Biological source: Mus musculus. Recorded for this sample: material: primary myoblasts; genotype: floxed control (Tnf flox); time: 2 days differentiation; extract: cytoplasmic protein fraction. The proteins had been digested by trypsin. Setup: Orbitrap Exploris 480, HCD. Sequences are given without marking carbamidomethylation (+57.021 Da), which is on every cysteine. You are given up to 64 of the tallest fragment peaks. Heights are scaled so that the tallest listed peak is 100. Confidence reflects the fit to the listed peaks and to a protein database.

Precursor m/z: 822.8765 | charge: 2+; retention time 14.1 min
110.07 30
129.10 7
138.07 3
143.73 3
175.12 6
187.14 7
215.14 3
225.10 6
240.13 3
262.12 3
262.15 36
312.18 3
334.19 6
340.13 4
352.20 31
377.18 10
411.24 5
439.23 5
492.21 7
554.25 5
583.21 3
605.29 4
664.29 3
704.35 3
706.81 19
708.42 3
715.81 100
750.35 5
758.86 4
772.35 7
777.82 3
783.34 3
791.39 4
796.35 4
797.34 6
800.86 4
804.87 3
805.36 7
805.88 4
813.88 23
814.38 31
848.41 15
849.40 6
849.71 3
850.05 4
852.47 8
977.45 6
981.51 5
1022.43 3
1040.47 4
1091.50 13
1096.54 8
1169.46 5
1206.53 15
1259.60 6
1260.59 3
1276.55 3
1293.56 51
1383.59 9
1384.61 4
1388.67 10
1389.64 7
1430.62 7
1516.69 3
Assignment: TLHSDNEGSVIDDSR - 0.99
Mods: none; Molecular formula: C65H105N21O29; Calculated monoisotopic mass: 1643.7387 Da; Intensity explained: 76%; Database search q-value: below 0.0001; Observed mass: 1643.738 Da; Stretches of unproven order: none
Peak identities:
* 715.81 = y13 2+
* 1293.56 = y12
* 262.15 = y2
* 352.20 = b3
* 814.38 = precursor-NH3 2+
* 110.07 = H immonium
* 813.88 = precursor-H2O 2+
* 706.81 = y13-H2O 2+
* 1206.53 = y11
* 848.41 = y8
* 1091.50 = y10
* 377.18 = y3
* 1383.59 = b13
* 1430.62 = y13
* 187.14 = a2
* 772.35 = y14 2+
* 492.21 = y4
* 225.10 = HS internal
* 797.34 = b7
* 977.45 = y9
* 175.12 = y1
* 334.19 = b3-H2O
* 439.23 = b4
* 554.25 = b5
* 605.29 = y5
* 791.39 = y7
* 340.13 = HSD internal
* 1040.47 = b10
* 215.14 = b2
* 704.35 = y6